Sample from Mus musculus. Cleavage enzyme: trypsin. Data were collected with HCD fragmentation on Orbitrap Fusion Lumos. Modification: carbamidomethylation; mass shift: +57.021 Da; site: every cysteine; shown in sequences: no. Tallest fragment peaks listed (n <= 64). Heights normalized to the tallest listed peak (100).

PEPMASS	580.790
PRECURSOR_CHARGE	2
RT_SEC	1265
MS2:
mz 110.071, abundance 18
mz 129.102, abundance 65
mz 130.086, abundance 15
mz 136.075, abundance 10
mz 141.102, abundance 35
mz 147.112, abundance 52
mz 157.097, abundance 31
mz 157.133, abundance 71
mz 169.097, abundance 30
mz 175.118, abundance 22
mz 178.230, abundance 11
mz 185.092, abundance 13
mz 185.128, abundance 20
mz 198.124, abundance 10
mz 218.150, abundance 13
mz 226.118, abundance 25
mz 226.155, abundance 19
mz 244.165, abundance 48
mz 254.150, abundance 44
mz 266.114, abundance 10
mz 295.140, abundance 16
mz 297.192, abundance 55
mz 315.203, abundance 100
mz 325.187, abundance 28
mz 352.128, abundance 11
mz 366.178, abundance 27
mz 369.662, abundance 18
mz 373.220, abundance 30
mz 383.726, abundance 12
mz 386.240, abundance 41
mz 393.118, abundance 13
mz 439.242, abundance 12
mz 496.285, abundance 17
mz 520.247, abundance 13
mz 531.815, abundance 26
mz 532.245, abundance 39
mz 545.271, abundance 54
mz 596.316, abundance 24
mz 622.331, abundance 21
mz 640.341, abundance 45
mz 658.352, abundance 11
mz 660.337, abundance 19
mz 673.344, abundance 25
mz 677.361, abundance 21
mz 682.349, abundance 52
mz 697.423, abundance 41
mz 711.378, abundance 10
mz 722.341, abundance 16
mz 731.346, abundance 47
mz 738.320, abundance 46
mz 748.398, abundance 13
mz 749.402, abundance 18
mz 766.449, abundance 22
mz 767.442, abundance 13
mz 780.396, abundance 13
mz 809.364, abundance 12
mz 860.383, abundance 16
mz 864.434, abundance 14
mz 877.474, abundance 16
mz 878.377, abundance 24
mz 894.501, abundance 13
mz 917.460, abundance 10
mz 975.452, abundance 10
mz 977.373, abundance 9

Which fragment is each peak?
y1: 147.11
y2: 218.15
y3: 315.20
y4: 386.24
y7: 697.42
y10^2: 545.27
b2: 169.10
y1-18: 129.10
y1-17: 130.09
y3-18: 297.19
y8-98: 766.45
y8-98^2: 383.73
y9-98: 894.50
y9-17: 975.45
y10-98^2: 496.29
b4-98: 366.18
b7-98: 677.36
b8-98: 748.40
a2: 141.10
internal-PQS[Phospho]: 393.12

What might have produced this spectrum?
APQS[Phospho]PTLAPAK [99%]

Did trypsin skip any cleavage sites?
Missed cleavages: none.

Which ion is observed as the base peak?
At m/z 315.203 the ion is y3, which denotes the last 3 residues (PAK), charge 1+.